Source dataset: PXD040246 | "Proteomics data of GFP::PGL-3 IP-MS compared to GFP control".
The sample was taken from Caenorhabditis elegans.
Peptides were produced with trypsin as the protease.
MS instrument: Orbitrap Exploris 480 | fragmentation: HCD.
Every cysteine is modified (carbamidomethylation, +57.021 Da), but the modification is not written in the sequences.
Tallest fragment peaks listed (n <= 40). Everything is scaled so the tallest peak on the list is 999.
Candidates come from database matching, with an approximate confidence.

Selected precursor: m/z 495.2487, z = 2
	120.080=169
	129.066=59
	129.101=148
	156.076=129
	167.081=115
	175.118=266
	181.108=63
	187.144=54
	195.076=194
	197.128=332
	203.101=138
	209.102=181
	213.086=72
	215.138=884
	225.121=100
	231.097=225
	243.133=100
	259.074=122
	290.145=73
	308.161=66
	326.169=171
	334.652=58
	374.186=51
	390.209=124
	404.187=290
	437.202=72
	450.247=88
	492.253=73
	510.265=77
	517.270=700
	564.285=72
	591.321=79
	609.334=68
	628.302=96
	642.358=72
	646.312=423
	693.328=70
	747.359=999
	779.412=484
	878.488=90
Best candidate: EITELNDR
Est. probability: 0.99
Alternatives: none in contention
Precursor mass error: +0.3 ppm
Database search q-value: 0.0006
Taxon: Caenorhabditis elegans
Measured neutral mass: 988.483 Da
Order not fixed by the main ion series: E1-I2
Fragment assignments:
* 175.12 = y1+
* 203.10 = TE-CO internal
* 213.09 = TE-H2O internal
* 215.14 = a2+
* 225.12 = b2-H2O+
* 231.10 = TE internal
* 243.13 = b2+
* 290.15 = y2+
* 326.17 = b3-H2O+
* 374.19 = y6++
* 404.19 = y3+
* 517.27 = y4+
* 628.30 = y5-H2O+
* 646.31 = y5+
* 747.36 = y6+